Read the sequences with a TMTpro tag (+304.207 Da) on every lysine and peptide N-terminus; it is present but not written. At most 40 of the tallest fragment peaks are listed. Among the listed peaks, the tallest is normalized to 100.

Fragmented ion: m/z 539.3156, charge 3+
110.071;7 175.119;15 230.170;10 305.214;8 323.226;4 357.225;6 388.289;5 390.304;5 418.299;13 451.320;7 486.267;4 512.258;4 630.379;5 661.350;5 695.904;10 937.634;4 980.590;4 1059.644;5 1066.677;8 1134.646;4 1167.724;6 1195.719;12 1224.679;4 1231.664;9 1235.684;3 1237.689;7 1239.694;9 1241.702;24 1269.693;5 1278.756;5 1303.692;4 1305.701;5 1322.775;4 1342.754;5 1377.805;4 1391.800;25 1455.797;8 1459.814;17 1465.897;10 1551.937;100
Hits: {"ISKEEM(ox)VR": 0.99}
Molecular formula: C57[13C]14H124N14[15N]4O21S
Precursor error: -0.7 ppm
Share of listed intensity explained: 24%
Protein: Sister chromatid cohesion protein PDS5 homolog B (Pds5b, Q4VA53)
Neutral mass: 1614.925 Da
Stretches of unproven order: S2-K3
Peaks accounted for: y1 at 175.119; tag ion at 305.214; y3-CH4SO at 357.225; a1 at 390.304; b1 at 418.299; y4-CH4SO at 486.267; b3 at 937.634; b4 at 1066.677; y7-CH4SO at 1134.646; a5 at 1167.724; b5 at 1195.719; b6-CH4SO at 1278.756; b6 at 1342.754

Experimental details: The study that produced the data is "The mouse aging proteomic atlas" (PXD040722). Sample from Mus musculus. Recorded for this sample: strain: C57BL/6J; genotype: wild type; mixed in run: ages 6, 15, 24 and 30 months. The proteins were cleaved with trypsin. MS instrument: Orbitrap Fusion Lumos.